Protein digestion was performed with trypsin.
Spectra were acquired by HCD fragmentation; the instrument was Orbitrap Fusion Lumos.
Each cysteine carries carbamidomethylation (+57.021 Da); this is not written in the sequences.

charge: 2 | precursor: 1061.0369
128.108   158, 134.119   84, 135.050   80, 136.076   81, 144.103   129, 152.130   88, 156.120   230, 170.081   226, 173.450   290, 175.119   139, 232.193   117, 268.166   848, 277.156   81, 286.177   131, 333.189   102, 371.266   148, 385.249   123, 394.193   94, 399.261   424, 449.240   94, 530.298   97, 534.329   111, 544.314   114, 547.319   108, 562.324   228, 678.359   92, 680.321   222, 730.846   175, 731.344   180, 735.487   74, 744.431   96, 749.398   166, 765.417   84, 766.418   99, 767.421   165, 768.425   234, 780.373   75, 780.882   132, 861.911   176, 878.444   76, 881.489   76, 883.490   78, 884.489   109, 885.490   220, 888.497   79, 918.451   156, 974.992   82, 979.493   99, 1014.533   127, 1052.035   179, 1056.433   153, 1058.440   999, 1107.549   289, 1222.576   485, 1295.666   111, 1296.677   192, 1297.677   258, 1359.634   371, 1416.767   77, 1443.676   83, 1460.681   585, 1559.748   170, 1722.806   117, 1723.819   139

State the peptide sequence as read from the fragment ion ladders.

For precursor m/z 1061.0369 and charge 2+: neutral mass 2120.059 Da.

y-ion series, C-terminus onward, starting at 19.018 (water plus a proton):
y1 175.119: +156.101 = R
y3 333.189: +158.070 = tentatively A + S, or G + T, order unknown
y5 547.319: +214.130 = tentatively L/I + T, order unknown
y6 678.359: +131.040 = M
y7 749.398: +71.039 = A
y8 878.444: +129.046 = E
y9 979.493: +101.049 = T
y10 1107.549: +128.056 = Q
y11 1222.576: +115.027 = D
y12 1359.634: +137.058 = H
y13 1460.681: +101.047 = T
y14 1559.748: +99.067 = V
y15 1722.806: +163.058 = Y
Step from the last y ion to MH+: 398.26 = residues left unassigned

b ions, from the N-terminus, starting at a proton (1.007):
b? 286.177: +285.170 = residues left unassigned
b? 399.261: +113.084 = L/I
b? 562.324: +163.063 = Y
b? 1014.533: +452.209 = residues left unassigned

These steps get as far as [285.170]LYVTHDQTEAM[214.130][158.070]R, leaving the gaps open. I and L are not distinguished.

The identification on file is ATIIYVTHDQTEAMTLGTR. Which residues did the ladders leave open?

285.170 Da is ATI, whose residues add up to 285.169.
214.130 Da is TL, whose residues add up to 214.132.
158.070 Da is GT, whose residues add up to 158.069.
The whole peptide comes to 2120.057 Da, against 2120.059 measured.

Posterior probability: 99%
What each peak is:
136.076,imm. Y
175.119,y1
268.166,b3-H2O
277.156,int IY
286.177,b3
333.189,y3
371.266,a4
399.261,b4
530.298,y5-NH3
534.329,a5
544.314,b5-H2O
547.319,y5
562.324,b5
678.359,y6
680.321,y12^2
730.846,y13^2
731.344,y13^2 M+1
744.431,b7-H2O
749.398,y7
780.373,y14^2
861.911,y15^2
878.444,y8
881.489,b8-H2O
918.451,y16^2
974.992,y17^2
979.493,y9
1014.533,b9
1052.035,prec-H2O^2
1107.549,y10
1222.576,y11
1359.634,y12
1460.681,y13
1559.748,y14
1722.806,y15
1723.819,y15 M+1